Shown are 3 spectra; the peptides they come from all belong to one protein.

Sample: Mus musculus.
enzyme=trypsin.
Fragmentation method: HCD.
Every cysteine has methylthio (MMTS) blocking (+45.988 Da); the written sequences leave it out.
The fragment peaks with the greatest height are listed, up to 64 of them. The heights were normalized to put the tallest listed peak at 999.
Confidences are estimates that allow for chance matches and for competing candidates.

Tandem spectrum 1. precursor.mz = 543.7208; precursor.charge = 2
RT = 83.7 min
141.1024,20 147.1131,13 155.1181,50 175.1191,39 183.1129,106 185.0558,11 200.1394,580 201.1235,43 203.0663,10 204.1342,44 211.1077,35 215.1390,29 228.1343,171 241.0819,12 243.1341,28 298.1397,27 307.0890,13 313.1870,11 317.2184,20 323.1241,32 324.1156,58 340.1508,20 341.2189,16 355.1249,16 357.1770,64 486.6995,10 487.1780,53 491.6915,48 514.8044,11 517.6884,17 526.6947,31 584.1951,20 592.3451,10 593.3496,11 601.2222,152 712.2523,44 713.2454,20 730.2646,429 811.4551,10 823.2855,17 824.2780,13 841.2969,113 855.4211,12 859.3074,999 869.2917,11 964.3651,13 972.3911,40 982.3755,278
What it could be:
1) NLEENYCR	0.99
Annotation:
| m/z | ion |
|---|---|
| 175.1191 | y1 |
| 200.1394 | a2 |
| 211.1077 | b2-NH3 |
| 215.1390 | LE-CO internal |
| 228.1343 | b2 |
| 243.1341 | LE internal |
| 307.0890 | y2-NH3 |
| 324.1156 | y2 |
| 340.1508 | b3-NH3 |
| 357.1770 | b3 |
| 486.6995 | y7^2+ |
| 487.1780 | y3 |
| 584.1951 | y4-NH3 |
| 601.2222 | y4 |
| 712.2523 | y5-H2O |
| 713.2454 | y5-NH3 |
| 730.2646 | y5 |
| 841.2969 | y6-H2O |
| 859.3074 | y6 |
| 972.3911 | y7 |

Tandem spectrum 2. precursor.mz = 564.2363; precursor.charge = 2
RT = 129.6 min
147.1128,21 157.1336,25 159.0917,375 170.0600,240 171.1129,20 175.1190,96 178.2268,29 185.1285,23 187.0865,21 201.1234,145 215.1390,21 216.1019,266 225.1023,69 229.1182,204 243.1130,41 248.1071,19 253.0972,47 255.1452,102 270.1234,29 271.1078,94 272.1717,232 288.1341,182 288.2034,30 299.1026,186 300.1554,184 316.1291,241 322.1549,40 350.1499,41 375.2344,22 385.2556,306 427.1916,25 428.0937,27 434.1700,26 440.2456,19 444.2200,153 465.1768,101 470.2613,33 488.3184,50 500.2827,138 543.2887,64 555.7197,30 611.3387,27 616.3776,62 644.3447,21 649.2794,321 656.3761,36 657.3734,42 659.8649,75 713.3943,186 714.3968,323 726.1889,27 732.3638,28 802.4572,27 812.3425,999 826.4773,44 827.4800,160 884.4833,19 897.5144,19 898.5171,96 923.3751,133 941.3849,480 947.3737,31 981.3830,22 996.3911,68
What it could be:
1) WEYCDIPR	0.99
Annotation:
| m/z | ion |
|---|---|
| 159.0917 | immonium W |
| 175.1190 | y1 |
| 201.1234 | DI-CO internal |
| 229.1182 | DI internal |
| 255.1452 | y2-NH3 |
| 272.1717 | y2 |
| 288.1341 | a2 |
| 316.1291 | b2 |
| 385.2556 | y3 |
| 428.0937 | YCD internal |
| 500.2827 | y4 |
| 555.7197 | p-NH3^2+ |
| 649.2794 | y5 |
| 812.3425 | y6 |
| 923.3751 | y7-H2O |
| 941.3849 | y7 |

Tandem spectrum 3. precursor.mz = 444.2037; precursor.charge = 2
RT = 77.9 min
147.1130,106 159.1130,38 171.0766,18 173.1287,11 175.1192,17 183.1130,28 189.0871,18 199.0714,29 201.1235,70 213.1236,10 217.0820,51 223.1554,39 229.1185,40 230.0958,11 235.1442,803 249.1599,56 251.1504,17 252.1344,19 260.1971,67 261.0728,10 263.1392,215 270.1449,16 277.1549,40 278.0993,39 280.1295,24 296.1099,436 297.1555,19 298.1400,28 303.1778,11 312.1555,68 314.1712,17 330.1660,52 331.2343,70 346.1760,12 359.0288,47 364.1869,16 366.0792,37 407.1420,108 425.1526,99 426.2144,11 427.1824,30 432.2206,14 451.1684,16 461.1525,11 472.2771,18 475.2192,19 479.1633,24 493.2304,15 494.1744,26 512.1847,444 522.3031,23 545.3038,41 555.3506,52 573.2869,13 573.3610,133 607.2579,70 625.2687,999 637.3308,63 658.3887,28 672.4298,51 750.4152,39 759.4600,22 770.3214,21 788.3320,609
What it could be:
1) VYLSECK	0.99
Annotation:
| m/z | ion |
|---|---|
| 147.1130 | y1 |
| 173.1287 | LS-CO internal |
| 183.1130 | LS-H2O internal |
| 189.0871 | SE-CO internal |
| 199.0714 | SE-H2O internal |
| 201.1235 | LS internal |
| 217.0820 | SE internal |
| 235.1442 | a2 |
| 249.1599 | YL-CO internal |
| 263.1392 | b2 |
| 277.1549 | YL internal |
| 278.0993 | y2-H2O |
| 296.1099 | y2 |
| 312.1555 | LSE-H2O internal |
| 330.1660 | LSE internal |
| 346.1760 | YLS-H2O internal |
| 364.1869 | YLS internal |
| 366.0792 | SEC internal |
| 407.1420 | y3-H2O |
| 425.1526 | y3 |
| 479.1633 | LSEC internal |
| 493.2304 | YLSE internal |
| 494.1744 | y4-H2O |
| 512.1847 | y4 |
| 607.2579 | y5-H2O |
| 625.2687 | y5 |
| 770.3214 | y6-H2O |
| 788.3320 | y6 |

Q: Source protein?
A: Plasminogen (Plg, P20918).

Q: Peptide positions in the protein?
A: VYLSECK (98-104), WEYCDIPR (254-261), NLEENYCR (318-325).

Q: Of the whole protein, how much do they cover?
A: 3% (23 of 812 residues).